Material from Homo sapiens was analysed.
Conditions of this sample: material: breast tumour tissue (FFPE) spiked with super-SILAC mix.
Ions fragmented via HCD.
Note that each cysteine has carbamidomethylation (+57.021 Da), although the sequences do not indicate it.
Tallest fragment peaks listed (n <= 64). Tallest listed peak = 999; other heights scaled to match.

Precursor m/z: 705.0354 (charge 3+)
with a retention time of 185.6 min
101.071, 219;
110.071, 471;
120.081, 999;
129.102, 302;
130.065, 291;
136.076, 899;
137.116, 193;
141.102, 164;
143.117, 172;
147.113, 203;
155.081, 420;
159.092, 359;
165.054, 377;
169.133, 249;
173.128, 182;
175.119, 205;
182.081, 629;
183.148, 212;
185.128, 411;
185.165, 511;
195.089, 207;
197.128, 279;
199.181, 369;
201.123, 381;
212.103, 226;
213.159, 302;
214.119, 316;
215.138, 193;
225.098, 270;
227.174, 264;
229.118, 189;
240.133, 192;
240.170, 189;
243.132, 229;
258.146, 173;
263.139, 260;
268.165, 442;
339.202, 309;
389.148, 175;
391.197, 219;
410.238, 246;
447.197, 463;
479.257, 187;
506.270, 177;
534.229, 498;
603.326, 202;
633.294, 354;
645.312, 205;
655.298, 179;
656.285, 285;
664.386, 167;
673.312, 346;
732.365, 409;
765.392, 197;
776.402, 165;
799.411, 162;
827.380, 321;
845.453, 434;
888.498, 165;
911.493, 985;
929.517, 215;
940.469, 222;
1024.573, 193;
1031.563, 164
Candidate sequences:
1. VNSDSGIPGLAASVLVVSHGAY - 99%
Mods: none
Formula: C93H149N25O31
Monoisotopic mass: 2112.0851 Da
Explained intensity: 38%
Protein match: Fructose-2,6-bisphosphatase TIGAR (TIGAR, Q9NQ88)
Residues: 180-201
Protein's organism: Homo sapiens
Precursor neutral mass: 2112.084 Da
Residues whose order the peaks leave open: V1-N2, S3-I7, P8-G9, S13-V14, H19-A21
Annotation:
mz,ion
136.08,imm Y
182.08,y1
534.23,y5
110.07,imm H
447.20,y4
268.17,internal GIP
845.45,y8
732.37,y7
633.29,y6
673.31,b7
827.38,b9
214.12,b2
339.20,internal PGLA
656.29,b7-NH3
410.24,internal PGLAA
940.47,b10
240.13,internal SGI-H2O
655.30,b7-H2O
258.15,internal SGI
1031.56,y10